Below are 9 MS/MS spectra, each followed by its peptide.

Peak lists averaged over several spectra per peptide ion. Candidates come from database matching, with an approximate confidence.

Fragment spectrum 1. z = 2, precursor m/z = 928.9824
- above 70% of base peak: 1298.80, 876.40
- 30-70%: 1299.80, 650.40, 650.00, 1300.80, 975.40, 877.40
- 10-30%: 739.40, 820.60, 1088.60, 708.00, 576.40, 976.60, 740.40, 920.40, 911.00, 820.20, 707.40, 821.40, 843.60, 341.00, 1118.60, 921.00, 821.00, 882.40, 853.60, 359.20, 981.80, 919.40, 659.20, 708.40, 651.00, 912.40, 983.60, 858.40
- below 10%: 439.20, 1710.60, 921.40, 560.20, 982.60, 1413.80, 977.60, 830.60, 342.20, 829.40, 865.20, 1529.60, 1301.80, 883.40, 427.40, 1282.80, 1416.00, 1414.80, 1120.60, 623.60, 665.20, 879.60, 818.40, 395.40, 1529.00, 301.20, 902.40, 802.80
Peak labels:
| m/z | ion |
|---|---|
| 301.20 | a3 |
| 576.40 | y5 |
| 650.00 | y11 2+ |
| 739.40 | y6 |
| 829.40 | y14 2+ |
| 858.40 | y7-H2O |
| 876.40 | y7 |
| 877.40 | y7 13C |
| 882.40 | b8 |
| 883.40 | b8 13C |
| 975.40 | y8 |
| 976.60 | y8 13C |
| 1088.60 | y9 |
| 1118.60 | b10 |
| 1298.80 | y11 |
| 1299.80 | y11 13C |
| 1413.80 | y12 |
| 1414.80 | y12 13C |
| 1529.00 | y13 |
Sequences that fit:
1) SIQDDPLLVHYMQVAK 0.99

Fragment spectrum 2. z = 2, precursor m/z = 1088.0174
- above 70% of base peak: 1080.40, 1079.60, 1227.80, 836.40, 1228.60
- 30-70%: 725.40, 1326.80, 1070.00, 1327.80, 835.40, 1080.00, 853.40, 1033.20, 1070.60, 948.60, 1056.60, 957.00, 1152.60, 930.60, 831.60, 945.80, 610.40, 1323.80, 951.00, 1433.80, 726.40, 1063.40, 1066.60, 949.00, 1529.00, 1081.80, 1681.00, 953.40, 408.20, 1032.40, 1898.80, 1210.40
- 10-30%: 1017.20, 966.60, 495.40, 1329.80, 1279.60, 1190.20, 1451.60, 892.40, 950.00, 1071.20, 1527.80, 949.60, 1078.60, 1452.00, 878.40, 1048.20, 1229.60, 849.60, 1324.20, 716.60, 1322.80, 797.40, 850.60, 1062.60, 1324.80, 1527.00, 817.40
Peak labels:
| m/z | ion |
|---|---|
| 408.20 | y3 |
| 495.40 | y4 |
| 610.40 | y5 |
| 725.40 | y6 |
| 726.40 | y6 13C |
| 831.60 | b8-H2O |
| 849.60 | b8 |
| 853.40 | y7 |
| 930.60 | b9-H2O |
| 948.60 | b9 |
| 957.00 | y17 2+ |
| 966.60 | y8 |
| 1062.60 | y9-H2O |
| 1080.40 | y9 |
| 1227.80 | y10 |
| 1322.80 | b12 |
| 1326.80 | y11 |
| 1327.80 | y11 13C |
| 1527.00 | y13 |
| 1681.00 | b15 |
Sequences that fit:
1) VYLSADSLVM[Oxidation]NLQDDSFNK 0.99

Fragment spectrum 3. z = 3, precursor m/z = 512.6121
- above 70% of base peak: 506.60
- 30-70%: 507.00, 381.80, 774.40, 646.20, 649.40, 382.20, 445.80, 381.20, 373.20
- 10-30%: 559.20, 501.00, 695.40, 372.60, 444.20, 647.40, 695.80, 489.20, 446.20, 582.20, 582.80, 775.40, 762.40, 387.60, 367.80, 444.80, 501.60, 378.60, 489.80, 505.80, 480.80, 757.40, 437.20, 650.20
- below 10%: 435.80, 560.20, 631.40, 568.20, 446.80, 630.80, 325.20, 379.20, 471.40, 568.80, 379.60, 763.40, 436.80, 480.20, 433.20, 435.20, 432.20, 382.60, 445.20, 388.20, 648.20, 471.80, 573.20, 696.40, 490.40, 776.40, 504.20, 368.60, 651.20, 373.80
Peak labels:
| m/z | ion |
|---|---|
| 325.20 | b6 2+ |
| 373.20 | y3 |
| 381.80 | b7 2+ |
| 387.60 | y6 2+ |
| 435.20 | b4 |
| 444.20 | y7 2+ |
| 445.80 | b8 2+ |
| 489.20 | b9 2+ |
| 501.00 | y8 2+ |
| 506.60 | parent-H2O 3+ |
| 559.20 | y4 |
| 560.20 | y4 13C |
| 582.20 | b10 2+ |
| 630.80 | b11 2+ |
| 646.20 | y5 |
| 649.40 | b6 |
| 695.40 | b12 2+ |
| 762.40 | b7 |
| 763.40 | b7 13C |
| 774.40 | y6 |
| 775.40 | y6 13C |
Sequences that fit:
1) SHIPTLLQSWPEK 0.99

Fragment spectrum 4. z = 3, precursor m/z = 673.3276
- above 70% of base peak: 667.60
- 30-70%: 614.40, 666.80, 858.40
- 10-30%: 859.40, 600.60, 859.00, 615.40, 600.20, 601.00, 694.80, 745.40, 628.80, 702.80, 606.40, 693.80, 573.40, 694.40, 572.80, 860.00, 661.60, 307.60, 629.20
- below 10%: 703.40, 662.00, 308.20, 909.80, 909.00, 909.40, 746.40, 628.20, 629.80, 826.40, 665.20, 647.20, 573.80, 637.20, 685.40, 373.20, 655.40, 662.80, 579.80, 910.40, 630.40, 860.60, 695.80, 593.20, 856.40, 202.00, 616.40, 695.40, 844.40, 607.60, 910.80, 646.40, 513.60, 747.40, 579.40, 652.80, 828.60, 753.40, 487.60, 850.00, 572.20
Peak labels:
| m/z | ion |
|---|---|
| 202.00 | b2 |
| 307.60 | y5 2+ |
| 572.80 | y10 2+ or y15 3+ |
| 606.40 | y16 3+ |
| 614.40 | y5 |
| 615.40 | y5 13C |
| 667.60 | parent-H2O 3+ |
| 693.80 | b13-H2O 2+ |
| 702.80 | b13 2+ |
| 745.40 | y6 |
| 746.40 | y6 13C |
| 753.40 | y13 2+ |
| 826.40 | y7-H2O |
| 844.40 | y7 |
| 858.40 | y15 2+ |
| 909.00 | y16 2+ |
Sequences that fit:
1) SNTPIM[Oxidation]VDGKDVMPEVNR 0.90

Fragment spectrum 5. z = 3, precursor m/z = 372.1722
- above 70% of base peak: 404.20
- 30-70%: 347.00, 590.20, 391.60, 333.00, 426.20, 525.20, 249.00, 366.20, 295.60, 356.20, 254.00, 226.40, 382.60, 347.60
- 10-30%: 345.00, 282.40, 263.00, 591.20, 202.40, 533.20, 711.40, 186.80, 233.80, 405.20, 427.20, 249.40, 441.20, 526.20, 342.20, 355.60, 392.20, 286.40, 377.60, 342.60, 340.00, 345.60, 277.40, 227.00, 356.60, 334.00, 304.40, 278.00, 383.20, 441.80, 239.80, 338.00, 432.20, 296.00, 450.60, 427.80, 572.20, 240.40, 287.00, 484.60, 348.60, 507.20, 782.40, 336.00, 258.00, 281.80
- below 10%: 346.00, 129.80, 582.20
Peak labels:
| m/z | ion |
|---|---|
| 254.00 | b6 2+ |
| 333.00 | b4 |
| 347.00 | y3 |
| 356.20 | y7 2+ |
| 366.20 | parent-H2O 3+ |
| 391.60 | y8 2+ |
| 404.20 | b5 |
| 405.20 | b5 13C |
| 441.20 | b10 2+ |
| 484.60 | b11 2+ |
| 507.20 | b6 |
| 711.40 | y7 |
| 782.40 | y8 |
Sequences that fit:
1) SCAAACGGFISK 0.99

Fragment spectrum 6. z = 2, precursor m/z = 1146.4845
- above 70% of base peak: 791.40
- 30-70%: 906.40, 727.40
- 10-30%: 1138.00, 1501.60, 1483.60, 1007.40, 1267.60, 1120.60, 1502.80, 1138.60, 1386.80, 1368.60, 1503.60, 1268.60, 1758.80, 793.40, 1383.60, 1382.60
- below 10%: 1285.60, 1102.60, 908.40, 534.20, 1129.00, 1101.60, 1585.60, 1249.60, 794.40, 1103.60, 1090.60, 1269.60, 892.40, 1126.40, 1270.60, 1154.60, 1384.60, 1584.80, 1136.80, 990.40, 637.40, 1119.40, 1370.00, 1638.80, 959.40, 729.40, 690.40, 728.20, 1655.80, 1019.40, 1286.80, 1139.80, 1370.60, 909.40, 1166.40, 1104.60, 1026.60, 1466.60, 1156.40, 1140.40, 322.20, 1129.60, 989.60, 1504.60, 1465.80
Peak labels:
| m/z | ion |
|---|---|
| 322.20 | y2 |
| 534.20 | y4 |
| 637.40 | b5 |
| 690.40 | b6-H2O |
| 791.40 | y6 |
| 892.40 | b8-H2O |
| 906.40 | y7 |
| 990.40 | y8-NH3 |
| 1007.40 | y8 |
| 1120.60 | b10-H2O |
| 1138.60 | b10 |
| 1154.60 | y9 |
| 1249.60 | y10-H2O |
| 1267.60 | y10 |
| 1268.60 | y10 13C |
| 1285.60 | b11 |
| 1368.60 | b12-H2O |
| 1382.60 | y11 |
| 1383.60 | y11 13C |
| 1386.80 | b12 |
| 1466.60 | y12-NH3 |
| 1483.60 | y12 |
| 1501.60 | b13 |
| 1584.80 | y13 |
| 1638.80 | y14-NH3 |
| 1655.80 | y14 |
| 1758.80 | b15 |
Sequences that fit:
1) SC[Carbamidomethyl]ELFATTDIFTDPC[Carbamidomethyl]PDM[Oxidation]R 0.99

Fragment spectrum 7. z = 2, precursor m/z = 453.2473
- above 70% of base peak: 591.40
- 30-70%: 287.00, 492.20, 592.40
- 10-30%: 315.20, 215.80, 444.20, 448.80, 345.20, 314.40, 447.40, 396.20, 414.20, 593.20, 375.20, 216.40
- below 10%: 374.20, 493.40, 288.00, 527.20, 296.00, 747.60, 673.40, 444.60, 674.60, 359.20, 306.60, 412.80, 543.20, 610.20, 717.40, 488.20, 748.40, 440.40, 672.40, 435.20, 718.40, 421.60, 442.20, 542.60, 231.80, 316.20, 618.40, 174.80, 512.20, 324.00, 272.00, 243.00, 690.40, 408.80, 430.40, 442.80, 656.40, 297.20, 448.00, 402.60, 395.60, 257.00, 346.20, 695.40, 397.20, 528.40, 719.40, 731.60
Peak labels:
| m/z | ion |
|---|---|
| 315.20 | b4 |
| 345.20 | y3 |
| 374.20 | y7 2+ |
| 396.20 | b5-H2O |
| 397.20 | b5-H2O 13C |
| 414.20 | b5 |
| 444.20 | parent-H2O 2+ |
| 492.20 | y4 |
| 493.40 | y4 13C |
| 543.20 | b6-H2O |
| 591.40 | y5 |
| 592.40 | y5 13C |
| 656.40 | b7-H2O |
| 673.40 | y6-NH3 |
| 690.40 | y6 |
| 747.60 | y7 |
Sequences that fit:
1) TGGVVM[Oxidation]LGR 0.99

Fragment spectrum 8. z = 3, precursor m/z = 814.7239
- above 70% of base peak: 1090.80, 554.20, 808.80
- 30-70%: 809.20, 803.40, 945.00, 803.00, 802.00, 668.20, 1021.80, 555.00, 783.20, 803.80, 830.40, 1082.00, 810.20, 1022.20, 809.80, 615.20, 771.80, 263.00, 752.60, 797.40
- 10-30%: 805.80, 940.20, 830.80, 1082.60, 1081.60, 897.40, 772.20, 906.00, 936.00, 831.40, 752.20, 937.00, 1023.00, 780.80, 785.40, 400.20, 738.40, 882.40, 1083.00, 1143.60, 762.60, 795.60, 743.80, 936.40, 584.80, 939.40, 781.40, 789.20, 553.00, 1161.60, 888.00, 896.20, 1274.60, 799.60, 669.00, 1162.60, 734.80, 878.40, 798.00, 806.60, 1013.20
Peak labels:
| m/z | ion |
|---|---|
| 263.00 | y2 |
| 400.20 | y3 |
| 554.20 | y5 |
| 584.80 | y11 2+ |
| 668.20 | y6 |
| 752.60 | b14 2+ |
| 771.80 | b15-H2O 2+ |
| 780.80 | b15 2+ |
| 783.20 | y7 |
| 805.80 | y15 2+ |
| 808.80 | parent-H2O 3+ |
| 830.40 | b16 2+ |
| 882.40 | y8 |
| 888.00 | b17 2+ |
| 906.00 | y17 2+ |
| 936.00 | b18-H2O 2+ |
| 939.40 | y9 |
| 945.00 | b18 2+ |
| 1021.80 | b20 2+ |
| 1081.60 | b21-H2O 2+ |
| 1090.80 | b21 2+ |
| 1161.60 | b11 |
| 1274.60 | b12 |
Sequences that fit:
1) QTPTGFTVDDVIQTGVDNPGHPF 0.99

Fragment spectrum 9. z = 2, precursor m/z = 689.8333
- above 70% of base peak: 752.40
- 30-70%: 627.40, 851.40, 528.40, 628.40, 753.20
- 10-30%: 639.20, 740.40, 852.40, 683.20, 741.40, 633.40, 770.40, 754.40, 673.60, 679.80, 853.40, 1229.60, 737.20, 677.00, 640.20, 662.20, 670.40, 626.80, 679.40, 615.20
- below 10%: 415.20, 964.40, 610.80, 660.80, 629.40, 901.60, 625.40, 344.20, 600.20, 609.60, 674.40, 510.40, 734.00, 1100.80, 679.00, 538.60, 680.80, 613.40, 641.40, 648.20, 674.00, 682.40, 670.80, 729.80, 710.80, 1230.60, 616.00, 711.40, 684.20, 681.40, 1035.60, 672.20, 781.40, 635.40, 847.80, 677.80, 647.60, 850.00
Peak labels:
| m/z | ion |
|---|---|
| 344.20 | b3 |
| 415.20 | b4 |
| 510.40 | b5-H2O |
| 528.40 | b5 |
| 627.40 | b6 |
| 628.40 | b6 13C |
| 639.20 | y5 |
| 640.20 | y5 13C |
| 740.40 | b7 |
| 752.40 | y6 |
| 851.40 | y7 |
| 852.40 | y7 13C |
| 964.40 | y8 |
| 1035.60 | y9 |
| 1229.60 | b11 |
| 1230.60 | b11 13C |
Sequences that fit:
1) TELALVLC[Carbamidomethyl]AEEM 0.99

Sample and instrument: Taxonomy: Danio rerio. MS/MS fragmentation: CID. MS2 resolution: low (0.5 m/z tolerance).